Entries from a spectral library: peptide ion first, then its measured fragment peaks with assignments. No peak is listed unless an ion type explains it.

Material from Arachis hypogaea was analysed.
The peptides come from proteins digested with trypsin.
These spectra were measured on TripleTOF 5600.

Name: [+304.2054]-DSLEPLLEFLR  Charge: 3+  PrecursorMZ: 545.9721
102.0559,13 (E immonium)|158.0927,11 (y1-NH3)|175.1192,33 (y1)|183.1491,45 (int(PL-CO))|199.1799,8 (int(LL-CO))|211.1434,27 (int(PL))|
215.1378,9 (int(LE-CO))|227.1769,9 (int(LL))|233.1616,8 (int(FL-CO))|243.1328,18 (int(LE))|249.1222,7 (int(EF-CO))|261.1634,6 (int(FL))|
271.1816,12 (y2-NH3)|277.1164,6 (int(EF))|288.2047,8 (y2)|305.2123,6 (tag ion)|324.2280,9 (int(PLL))|356.2120,5 (int(LLE))|
372.1930,4 (int(LEF-H2O))|390.2013,10 (int(LEF))|418.2530,5 (y3-NH3)|420.2368,91 (b1)|435.2703,34 (y3)|444.2653,4 (y7++)|
453.2765,9 (int(LEPL))|479.2722,32 (a2)|489.2657,33 (b2-H2O)|507.2702,100 (b2)|564.3133,41 (y4)|592.3473,23 (a3)|
600.3318,4 (y10-NH3++)|602.3522,8 (b3-H2O)|620.3516,31 (b3)|660.3792,5 (y5-NH3)|677.3970,58 (y5)|721.3922,9 (a4)|
749.3890,55 (b4)|790.4745,27 (y6)|870.5260,5 (y7-NH3)|887.5327,68 (y7)|959.5491,4 (b6)
Probability: 99%

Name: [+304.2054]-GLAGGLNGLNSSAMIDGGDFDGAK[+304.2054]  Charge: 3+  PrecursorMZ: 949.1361
343.1586,23 (int(IDGG))|362.2234,41 (b1)|447.3221,41 (a2)|451.3234,56 (y1)|475.3252,47 (b2)|522.3541,31 (y2)|
546.3483,51 (b3)|579.3680,100 (y3)|603.3583,29 (b4)|660.3873,43 (b5)|694.4047,62 (y4)|745.4855,58 (a6)|
773.4916,31 (b6)|841.4673,52 (y5)|944.5312,22 (b8)|1013.5477,24 (y7)|1070.5536,48 (y8)|1185.5809,64 (y9)|
1298.6833,22 (y10)
Probability: 98%